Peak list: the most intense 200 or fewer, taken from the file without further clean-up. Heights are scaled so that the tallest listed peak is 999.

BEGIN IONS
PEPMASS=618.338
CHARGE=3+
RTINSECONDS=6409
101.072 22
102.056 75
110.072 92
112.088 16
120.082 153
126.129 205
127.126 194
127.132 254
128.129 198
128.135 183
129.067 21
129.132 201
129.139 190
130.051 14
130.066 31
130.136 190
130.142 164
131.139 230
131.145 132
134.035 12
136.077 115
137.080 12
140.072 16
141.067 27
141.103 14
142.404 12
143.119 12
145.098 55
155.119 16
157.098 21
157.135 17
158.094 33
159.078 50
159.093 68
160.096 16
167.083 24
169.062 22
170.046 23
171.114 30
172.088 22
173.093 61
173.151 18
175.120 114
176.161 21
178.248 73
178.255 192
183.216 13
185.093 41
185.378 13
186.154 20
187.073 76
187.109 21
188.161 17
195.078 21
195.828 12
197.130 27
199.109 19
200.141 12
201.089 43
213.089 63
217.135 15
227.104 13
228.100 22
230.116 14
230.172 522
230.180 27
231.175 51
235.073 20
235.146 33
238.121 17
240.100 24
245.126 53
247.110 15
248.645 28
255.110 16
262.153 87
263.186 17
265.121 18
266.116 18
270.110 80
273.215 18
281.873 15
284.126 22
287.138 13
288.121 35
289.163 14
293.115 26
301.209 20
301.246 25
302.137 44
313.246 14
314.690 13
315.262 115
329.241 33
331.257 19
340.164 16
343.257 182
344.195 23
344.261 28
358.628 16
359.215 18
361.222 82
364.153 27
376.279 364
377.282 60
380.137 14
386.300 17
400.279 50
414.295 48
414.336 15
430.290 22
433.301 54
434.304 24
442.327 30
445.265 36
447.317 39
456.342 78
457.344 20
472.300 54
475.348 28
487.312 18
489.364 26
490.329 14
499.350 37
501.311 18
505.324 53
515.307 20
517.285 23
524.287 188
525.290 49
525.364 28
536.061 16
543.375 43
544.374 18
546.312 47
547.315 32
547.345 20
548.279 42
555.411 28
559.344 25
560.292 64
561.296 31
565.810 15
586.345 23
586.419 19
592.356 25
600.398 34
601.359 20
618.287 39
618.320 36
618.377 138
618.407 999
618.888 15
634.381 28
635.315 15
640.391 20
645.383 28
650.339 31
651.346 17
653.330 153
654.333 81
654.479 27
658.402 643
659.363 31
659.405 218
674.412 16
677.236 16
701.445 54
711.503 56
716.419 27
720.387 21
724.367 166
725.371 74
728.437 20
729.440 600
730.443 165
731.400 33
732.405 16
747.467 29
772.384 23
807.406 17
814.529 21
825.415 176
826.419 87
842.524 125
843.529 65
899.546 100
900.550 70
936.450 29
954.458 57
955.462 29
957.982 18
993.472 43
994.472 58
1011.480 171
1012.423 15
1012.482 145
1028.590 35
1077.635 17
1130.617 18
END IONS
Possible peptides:
- (+229.16)-IISDALGETAEYVSR: almost certain
Theoretical neutral mass: 1851.9781 Da; Cleavages seen: 14 of 14; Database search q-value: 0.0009; Specificity: one end was not made by the enzyme
Explained peaks: 102.056 = imm. E, 112.088 = imm. R-NH3, 126.129 = reporter, 127.126 = reporter, 127.132 = reporter, 128.129 = reporter, 128.135 = reporter, 129.132 = reporter, 129.139 = reporter, 130.136 = reporter, 130.142 = reporter, 131.139 = reporter, 131.145 = reporter, 136.077 = imm. Y, 137.080 = imm. Y iso1, 143.119 = LG-CO internal, 145.098 = TA-CO internal, 158.094 = y1-NH3, 159.078 = DA-CO internal, 171.114 = LG internal, 173.093 = TA internal, 175.120 = y1, 187.073 = DA internal, 187.109 = VS internal, 201.089 = AE internal, 230.172 = intact tag, 231.175 = intact tag iso1, 245.126 = y2-NH3, 262.153 = y2, 265.121 = EY-CO internal, 270.110 = GET-H2O internal, 284.126 = ETA-H2O internal, 288.121 = GET internal, 293.115 = EY internal, 302.137 = ETA internal, 315.262 = a1, 343.257 = b1, 344.195 = y3-NH3, 344.261 = b1 iso1, 361.222 = y3, 364.153 = AEY internal, 456.342 = b2, 457.344 = b2 iso1, 524.287 = y4, 525.290 = y4 iso1, 525.364 = b3-H2O, 543.375 = b3, 544.374 = b3 iso1, 635.315 = y5-H2O, 640.391 = b4-H2O, 653.330 = y5, 654.333 = y5 iso1, 658.402 = b4, 659.405 = b4 iso1, 701.445 = a5, 724.367 = y6, 725.371 = y6 iso1, 729.440 = b5, 730.443 = b5 iso1, 807.406 = y7-H2O, 814.529 = a6, 825.415 = y7, 826.419 = y7 iso1, 842.524 = b6, 843.529 = b6 iso1, 899.546 = b7, 900.550 = b7 iso1, 936.450 = y8-H2O, 954.458 = y8, 955.462 = y8 iso1, 993.472 = y9-H2O, 1011.480 = y9, 1012.482 = y9 iso1, 1028.590 = b8

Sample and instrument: This sample is of Desulfitobacterium hafniense DCB-2 origin. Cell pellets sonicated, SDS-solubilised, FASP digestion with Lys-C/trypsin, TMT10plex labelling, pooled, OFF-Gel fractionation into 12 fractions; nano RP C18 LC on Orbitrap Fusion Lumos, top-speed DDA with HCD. Sample details: strain: DCB-2; material: cells; extract: OFF-Gel peptide fraction; fraction: 01. Proteolysis was carried out with trypsin. Instrument: Orbitrap Fusion Lumos; fragmentation: HCD.